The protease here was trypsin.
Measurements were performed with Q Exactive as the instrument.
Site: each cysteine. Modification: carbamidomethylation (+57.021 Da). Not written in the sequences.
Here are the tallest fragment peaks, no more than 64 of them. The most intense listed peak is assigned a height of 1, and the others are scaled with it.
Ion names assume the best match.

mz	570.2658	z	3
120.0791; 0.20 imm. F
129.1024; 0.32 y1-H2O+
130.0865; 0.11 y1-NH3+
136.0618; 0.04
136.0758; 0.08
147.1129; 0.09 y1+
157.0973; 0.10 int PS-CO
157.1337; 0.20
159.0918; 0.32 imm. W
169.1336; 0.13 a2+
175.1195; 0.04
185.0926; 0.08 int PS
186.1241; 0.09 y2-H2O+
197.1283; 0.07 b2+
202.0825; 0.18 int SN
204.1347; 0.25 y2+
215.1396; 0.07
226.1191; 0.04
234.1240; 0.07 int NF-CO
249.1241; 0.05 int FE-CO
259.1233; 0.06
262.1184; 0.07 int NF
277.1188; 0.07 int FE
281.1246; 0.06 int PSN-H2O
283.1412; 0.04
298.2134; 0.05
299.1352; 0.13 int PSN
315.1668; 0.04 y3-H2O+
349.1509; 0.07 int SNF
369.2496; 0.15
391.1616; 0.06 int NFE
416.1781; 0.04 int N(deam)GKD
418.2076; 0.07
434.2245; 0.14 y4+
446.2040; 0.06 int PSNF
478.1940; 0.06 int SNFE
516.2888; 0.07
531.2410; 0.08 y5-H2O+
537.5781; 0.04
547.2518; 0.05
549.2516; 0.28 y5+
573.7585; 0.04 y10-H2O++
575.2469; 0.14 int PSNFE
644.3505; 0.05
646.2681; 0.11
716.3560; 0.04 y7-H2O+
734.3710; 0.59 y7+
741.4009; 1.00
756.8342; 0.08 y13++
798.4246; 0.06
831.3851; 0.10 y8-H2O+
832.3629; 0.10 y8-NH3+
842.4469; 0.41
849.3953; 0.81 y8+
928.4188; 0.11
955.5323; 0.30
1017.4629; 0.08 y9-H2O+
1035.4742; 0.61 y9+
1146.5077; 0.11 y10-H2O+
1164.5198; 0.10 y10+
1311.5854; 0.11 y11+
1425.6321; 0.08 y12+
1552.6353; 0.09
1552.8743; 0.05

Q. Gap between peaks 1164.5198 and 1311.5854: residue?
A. With a residue mass of 147.0684, phenylalanine (F) matches the gap of 147.0656.

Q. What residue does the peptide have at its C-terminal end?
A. K, lysine.

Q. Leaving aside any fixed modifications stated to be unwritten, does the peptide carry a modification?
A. Yes, the peptide carries deamidation on N8.

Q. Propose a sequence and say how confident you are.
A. VPSNFEWN(deam)GKDTEGK, firm